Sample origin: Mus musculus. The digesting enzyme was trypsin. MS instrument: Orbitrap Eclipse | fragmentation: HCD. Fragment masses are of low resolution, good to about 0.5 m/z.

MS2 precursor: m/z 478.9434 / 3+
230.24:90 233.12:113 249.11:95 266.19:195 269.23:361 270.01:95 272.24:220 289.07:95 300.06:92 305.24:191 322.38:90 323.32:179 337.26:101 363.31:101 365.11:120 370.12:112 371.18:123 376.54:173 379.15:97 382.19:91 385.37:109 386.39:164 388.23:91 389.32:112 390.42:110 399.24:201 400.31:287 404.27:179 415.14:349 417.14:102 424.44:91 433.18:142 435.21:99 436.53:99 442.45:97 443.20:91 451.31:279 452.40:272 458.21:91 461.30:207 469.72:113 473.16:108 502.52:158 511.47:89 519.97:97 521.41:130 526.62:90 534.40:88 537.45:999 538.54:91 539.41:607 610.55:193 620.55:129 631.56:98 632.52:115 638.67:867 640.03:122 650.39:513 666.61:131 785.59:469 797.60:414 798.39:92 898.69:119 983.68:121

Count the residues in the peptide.
Residue count: 9.

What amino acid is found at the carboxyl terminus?
Arginine (R)

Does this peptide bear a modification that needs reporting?
Yes, it bears a TMTpro tag on the N-terminus.

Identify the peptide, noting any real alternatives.
(tmtpro)-FSVFIHQPR 0.99

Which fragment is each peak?
269.23 is y(4)^2+, 272.24 is y(2), 399.24 is y(6)^2+, 400.31 is y(3), 424.44 is a(1), 473.16 is precursor-18^3+, 511.47 is a(2), 521.41 is b(2)-18, 537.45 is y(4), 538.54 is y(4) iso1, 539.41 is b(2), 638.67 is b(3), 650.39 is y(5), 785.59 is b(4), 797.60 is y(6), 898.69 is b(5), 983.68 is y(8)